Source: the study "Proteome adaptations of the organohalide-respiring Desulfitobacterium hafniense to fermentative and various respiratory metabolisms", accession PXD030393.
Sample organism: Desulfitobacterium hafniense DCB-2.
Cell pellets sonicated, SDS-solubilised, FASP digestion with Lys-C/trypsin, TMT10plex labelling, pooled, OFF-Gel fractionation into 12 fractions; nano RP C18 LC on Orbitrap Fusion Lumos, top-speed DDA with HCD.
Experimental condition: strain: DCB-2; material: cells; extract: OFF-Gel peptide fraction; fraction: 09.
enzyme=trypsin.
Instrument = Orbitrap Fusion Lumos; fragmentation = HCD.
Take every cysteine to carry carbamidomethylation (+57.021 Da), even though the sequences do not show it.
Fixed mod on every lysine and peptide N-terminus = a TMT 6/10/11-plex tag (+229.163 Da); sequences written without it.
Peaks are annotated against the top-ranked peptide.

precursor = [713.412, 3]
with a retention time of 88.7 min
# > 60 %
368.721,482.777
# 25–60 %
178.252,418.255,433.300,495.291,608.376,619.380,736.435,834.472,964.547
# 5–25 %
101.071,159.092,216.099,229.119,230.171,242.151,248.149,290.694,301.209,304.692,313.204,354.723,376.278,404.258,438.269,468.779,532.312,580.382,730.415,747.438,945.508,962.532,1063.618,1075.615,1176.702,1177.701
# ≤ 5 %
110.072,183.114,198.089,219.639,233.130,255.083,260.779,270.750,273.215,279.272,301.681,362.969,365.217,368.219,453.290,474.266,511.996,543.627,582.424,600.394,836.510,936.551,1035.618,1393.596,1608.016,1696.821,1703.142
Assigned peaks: b(5)++ = 368.721, b(7)++ = 482.777, y(2) = 433.300, y(3) = 619.380, b(4) = 608.376, b(7) = 964.547, b(6)++ = 418.255, b(3) = 495.291, b(5) = 736.435, y(5) = 834.472, tag ion = 230.171, y(1) = 376.278, y(6) = 962.532, b(2) = 438.269, Imm-Q = 101.071, b(8)++ = 532.312, b(8) = 1063.618, y(6)-NH3 = 945.508, a(4) = 580.382, VE internal = 229.119, y(4)-NH3 = 730.415, y(4) = 747.438, b(4)++ = 304.692, y(7) = 1075.615, IQ internal = 242.151, b(9) isotope = 1177.701, b(3)++ = 248.149, b(1) = 301.209, b(9) = 1176.702, Imm-W = 159.092, QS internal = 216.099, y(3)-NH3++ = 301.681, a(7) = 936.551, QS-H2O internal = 198.089, a(1) = 273.215, Imm-H = 110.072, b(2)++ = 219.639, a(8) = 1035.618, b(7)-NH3++ = 474.266
Sequences that fit:
1) AHGIQVEVLQSQWGK	0.99
Mods: only the fixed ones | Elemental formula: C91[13C]8H158N24[15N]2O26 | Intensity explained: 80% | Bond coverage: 14 of 14 | Specificity: one end was not made by the enzyme | Stretches of unproven order: none